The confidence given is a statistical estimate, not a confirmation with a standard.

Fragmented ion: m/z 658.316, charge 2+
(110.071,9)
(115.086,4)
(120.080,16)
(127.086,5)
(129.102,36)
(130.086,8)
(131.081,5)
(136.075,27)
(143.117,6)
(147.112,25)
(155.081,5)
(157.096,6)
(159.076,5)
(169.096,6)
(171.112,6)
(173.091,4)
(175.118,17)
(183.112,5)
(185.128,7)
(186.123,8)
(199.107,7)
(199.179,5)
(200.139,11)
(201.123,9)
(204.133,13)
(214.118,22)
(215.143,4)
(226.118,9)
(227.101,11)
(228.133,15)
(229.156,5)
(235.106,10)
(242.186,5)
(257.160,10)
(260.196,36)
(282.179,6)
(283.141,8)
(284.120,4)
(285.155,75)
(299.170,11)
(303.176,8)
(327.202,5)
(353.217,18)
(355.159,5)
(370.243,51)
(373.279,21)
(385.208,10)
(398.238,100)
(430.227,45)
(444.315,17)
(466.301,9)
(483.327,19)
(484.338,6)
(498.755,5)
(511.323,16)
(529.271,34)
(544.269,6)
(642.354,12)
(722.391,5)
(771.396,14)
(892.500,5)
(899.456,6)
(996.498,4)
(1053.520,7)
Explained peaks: 175.12 = y1+ +R, 303.18 = y2+ +Q, 529.27 = y4+ +PE, 642.35 = y5+ +I, 771.40 = y6+ +E, 899.46 = y7+ +Q, 996.50 = y8+ +P, 498.76 = y8++, 1053.52 = y9+ +G, 235.11 = a2+, 120.08 = imm F
Hits:
1. DFGPQEIPEQR (90%)
Modifications: none | Chemical formula: C57H86N16O20 | Calculated monoisotopic mass: 1314.6204 Da | Intensity explained: 15% | Cleavages seen: 8 of 10 | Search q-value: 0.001 | Termini: one end was not made by the enzyme | Stretches of unproven order: D1-F2, P8-E9

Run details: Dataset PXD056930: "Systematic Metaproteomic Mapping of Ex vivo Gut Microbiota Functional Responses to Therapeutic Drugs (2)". Recorded for this sample: organism: human gut metagenome; material: feces (ex vivo cultured gut microbiota). Digestion protease: trypsin. Fragmentation by HCD; spectra measured on Orbitrap Exploris 480.